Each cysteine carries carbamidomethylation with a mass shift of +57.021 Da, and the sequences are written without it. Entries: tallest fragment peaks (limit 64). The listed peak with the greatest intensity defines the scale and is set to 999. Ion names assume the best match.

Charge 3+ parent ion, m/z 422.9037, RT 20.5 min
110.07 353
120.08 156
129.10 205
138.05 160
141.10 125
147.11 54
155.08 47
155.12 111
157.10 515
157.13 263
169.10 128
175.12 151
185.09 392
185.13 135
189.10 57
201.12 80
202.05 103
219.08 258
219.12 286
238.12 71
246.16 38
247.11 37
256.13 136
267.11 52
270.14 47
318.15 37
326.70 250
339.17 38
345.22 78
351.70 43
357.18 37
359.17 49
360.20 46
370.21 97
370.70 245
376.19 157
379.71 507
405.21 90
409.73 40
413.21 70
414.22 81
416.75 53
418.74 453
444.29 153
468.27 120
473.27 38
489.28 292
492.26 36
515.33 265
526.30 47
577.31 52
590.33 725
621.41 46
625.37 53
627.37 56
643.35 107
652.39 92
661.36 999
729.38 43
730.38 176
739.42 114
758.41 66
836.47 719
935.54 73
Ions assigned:
175.12: y1 +R
246.16: y2 +A
345.22: y3 +V
444.29: y4 +V
515.33: y5 +A
652.39: y6 +H
326.70: y6^2+
739.42: y7 +S
370.21: y7^2+
836.47: y8 +P
418.74: y8^2+
935.54: y9 +V
468.27: y9^2+
577.31: y11^2+ +AM[Oxidation]
185.13: b2 +LA
409.73: y8-H2O^2+
157.13: a2
318.15: internal AM[Oxidation]V
492.26: internal PSHAV
110.07: imm. H
Plausible peptides: {"LAM[Oxidation]VPSHAVVAR": "99%"}
Mods: oxidation on M3
Precursor error: -1.7 ppm
Cleavages seen: 11 of 11
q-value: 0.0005
Source protein: Serotransferrin (TF, Q29443)
Protein positions: 266-277
Protein's organism: Bos taurus
Termini: one end was not made by the enzyme
Stretches of unproven order: none

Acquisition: For digestion, trypsin was used. The mass spectrometer used for acquisition was Q Exactive HF-X.